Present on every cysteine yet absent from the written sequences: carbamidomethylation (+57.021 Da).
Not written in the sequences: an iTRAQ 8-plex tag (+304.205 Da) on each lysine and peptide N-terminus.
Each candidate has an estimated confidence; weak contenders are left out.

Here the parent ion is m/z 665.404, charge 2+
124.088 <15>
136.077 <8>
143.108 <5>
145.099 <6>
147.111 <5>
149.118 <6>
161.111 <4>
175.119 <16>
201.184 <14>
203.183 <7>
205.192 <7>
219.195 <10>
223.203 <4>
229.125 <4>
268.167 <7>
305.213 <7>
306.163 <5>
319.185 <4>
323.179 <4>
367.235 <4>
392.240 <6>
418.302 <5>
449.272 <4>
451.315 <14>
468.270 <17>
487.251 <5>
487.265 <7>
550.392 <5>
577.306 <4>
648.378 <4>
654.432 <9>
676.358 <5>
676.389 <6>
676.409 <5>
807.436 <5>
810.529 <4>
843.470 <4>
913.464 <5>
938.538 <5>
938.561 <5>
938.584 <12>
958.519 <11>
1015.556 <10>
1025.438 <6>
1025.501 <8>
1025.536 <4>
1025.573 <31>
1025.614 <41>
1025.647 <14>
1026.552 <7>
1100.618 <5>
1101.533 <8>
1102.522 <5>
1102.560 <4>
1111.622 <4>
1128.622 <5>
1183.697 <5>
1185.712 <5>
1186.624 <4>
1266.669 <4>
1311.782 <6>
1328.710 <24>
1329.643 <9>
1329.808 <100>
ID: SGAGVPAVVLR
Estimated probability: 0.90
PTMs: only the fixed ones
Calculated monoisotopic mass: 1328.8083 Da
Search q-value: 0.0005
Protein: Nicastrin (NCSTN, A0ABI7WVA1)
Location: 404-414
Precursor neutral mass: 1328.793 Da
Fragment matches: 175.119 y1, 654.432 y6, 810.529 y8, 938.584 y10, 392.240 b1, 449.272 b2, 676.389 b5, 305.213 whole tag

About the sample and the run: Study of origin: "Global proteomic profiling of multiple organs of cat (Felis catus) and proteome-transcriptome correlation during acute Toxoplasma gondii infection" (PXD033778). The sample originates from Felis catus. Experimental condition: time: 7 days post-infection. Proteins were digested with trypsin. Acquired on TripleTOF 5600.